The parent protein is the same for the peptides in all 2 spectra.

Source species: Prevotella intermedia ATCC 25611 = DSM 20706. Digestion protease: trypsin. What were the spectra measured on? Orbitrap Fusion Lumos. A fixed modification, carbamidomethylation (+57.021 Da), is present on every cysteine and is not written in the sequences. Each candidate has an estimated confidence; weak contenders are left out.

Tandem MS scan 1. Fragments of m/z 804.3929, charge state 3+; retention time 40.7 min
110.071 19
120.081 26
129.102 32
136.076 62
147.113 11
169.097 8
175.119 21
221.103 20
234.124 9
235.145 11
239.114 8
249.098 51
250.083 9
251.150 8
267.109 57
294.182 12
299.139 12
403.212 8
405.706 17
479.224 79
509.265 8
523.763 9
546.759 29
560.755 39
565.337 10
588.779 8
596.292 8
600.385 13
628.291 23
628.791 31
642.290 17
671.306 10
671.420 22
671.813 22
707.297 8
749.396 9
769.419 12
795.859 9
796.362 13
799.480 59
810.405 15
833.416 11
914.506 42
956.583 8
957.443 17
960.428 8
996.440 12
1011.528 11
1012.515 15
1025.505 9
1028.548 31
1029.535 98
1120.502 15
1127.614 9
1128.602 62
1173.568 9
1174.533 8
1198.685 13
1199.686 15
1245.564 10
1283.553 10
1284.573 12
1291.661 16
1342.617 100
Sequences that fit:
#1 IHQHFFM[Oxidation]YYVN[Deamidated]DGAANVLVR | secure, 99%
Labelled peaks: 175.12 y1 | 600.39 y5 | 671.42 y6 | 799.48 y8 | 914.51 y9 | 1029.54 y10 | 1128.60 y11 | 1291.66 y12 | 251.15 b2 | 810.41 b6 | 405.71 b6^2 | 957.44 b7 | 479.22 b7^2 | 1120.50 b8 | 560.76 b8^2 | 642.29 b9^2 | 1011.53 y10-H2O | 1012.52 y10-NH3 | 110.07 immonium H | 120.08 immonium F | 136.08 immonium Y

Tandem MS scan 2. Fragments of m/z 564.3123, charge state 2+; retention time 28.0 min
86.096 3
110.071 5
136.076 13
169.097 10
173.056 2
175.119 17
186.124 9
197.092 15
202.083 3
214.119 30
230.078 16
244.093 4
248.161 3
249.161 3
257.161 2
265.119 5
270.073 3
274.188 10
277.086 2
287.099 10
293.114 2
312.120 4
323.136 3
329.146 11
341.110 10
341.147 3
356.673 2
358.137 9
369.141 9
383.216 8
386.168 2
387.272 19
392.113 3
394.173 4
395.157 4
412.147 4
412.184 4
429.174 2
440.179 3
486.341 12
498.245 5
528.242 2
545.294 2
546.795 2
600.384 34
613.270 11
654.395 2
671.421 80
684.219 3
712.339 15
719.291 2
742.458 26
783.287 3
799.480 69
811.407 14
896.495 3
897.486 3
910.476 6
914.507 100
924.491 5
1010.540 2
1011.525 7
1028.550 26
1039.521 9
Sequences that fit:
#1 VNDGAANVLVR | secure, 99%
Labelled peaks: 175.12 y1 | 274.19 y2 | 387.27 y3 | 486.34 y4 | 600.38 y5 | 671.42 y6 | 742.46 y7 | 799.48 y8 | 914.51 y9 | 1028.55 y10 | 214.12 b2 | 329.15 b3 | 386.17 b4 | 528.24 b6 | 257.16 y2-NH3 | 654.40 y6-NH3 | 896.50 y9-H2O | 897.49 y9-NH3 | 1010.54 y10-H2O | 1011.53 y10-NH3 | 197.09 b2-NH3 | 312.12 b3-NH3 | 369.14 b4-NH3 | 440.18 b5-NH3 | 186.12 a2 | 173.06 int DG | 202.08 int ND-CO | 230.08 int ND | 244.09 int DGA | 287.10 int NDG | 358.14 int NDGA | 86.10 immonium L/I

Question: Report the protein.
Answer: Lipoprotein (D2S45_12470, A0A3R8G458).

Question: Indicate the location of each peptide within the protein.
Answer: IHQHFFMYYVNDGAANVLVR (135-154), VNDGAANVLVR (144-154).

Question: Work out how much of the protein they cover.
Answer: 20 of 244 residues; coverage 8%.